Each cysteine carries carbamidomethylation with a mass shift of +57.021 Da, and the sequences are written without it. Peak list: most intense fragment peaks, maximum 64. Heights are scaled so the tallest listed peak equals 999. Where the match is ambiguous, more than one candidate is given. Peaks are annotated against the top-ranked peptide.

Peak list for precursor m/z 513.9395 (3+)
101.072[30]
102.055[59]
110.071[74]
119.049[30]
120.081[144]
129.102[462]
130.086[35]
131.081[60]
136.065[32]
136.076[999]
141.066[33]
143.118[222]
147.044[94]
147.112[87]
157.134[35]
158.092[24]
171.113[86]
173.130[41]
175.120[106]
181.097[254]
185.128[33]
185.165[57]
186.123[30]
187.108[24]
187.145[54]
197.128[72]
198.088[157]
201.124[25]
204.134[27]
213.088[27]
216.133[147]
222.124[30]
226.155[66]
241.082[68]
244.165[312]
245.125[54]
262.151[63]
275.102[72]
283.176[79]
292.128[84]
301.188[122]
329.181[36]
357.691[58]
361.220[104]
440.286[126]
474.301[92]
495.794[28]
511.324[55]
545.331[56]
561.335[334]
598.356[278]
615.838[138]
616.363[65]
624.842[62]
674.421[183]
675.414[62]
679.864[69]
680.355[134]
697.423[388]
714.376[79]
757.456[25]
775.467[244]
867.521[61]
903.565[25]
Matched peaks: 136.076 imm. Y | 561.335 y5 | 775.467 y7 | 674.421 y6 | 615.838 y11-H2O^2 | 680.355 y12-NH3^2 | 175.120 y1 | 361.220 y3 | 474.301 y4 | 292.128 b2 | 275.102 b2-NH3 | 679.864 y12-H2O^2 | 262.151 y2 | 624.842 y11^2 | 102.055 imm. E | 245.125 y2-NH3 | 101.072 imm. Q | 495.794 y9^2 | 903.565 y8 | 757.456 y7-H2O | 158.092 y1-NH3
Peptide candidates:
1. YQEESKTLSLVSR (prob. 99%)
Mods: none | Chemical formula: C66H110N18O24 | Calculated monoisotopic mass: 1538.7940 Da | Share of listed intensity explained: 41% | Backbone bonds with an ion: 10 of 12 | Source protein: Cleavage and polyadenylation specificity factor subunit 1 (CPSF1, Q10570) | Position in protein: 1236-1248 | Protein's organism: Homo sapiens

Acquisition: The specimen is from Homo sapiens. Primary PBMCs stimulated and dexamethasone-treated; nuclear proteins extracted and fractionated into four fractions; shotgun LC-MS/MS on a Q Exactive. The sample: material: peripheral blood mononuclear cells; treatment: inflammatory stimulation plus dexamethasone; extract: nuclear proteins; method: Q Exactive LC-MS/MS. Proteolysis was carried out with trypsin. For these spectra the fragmentation method was HCD.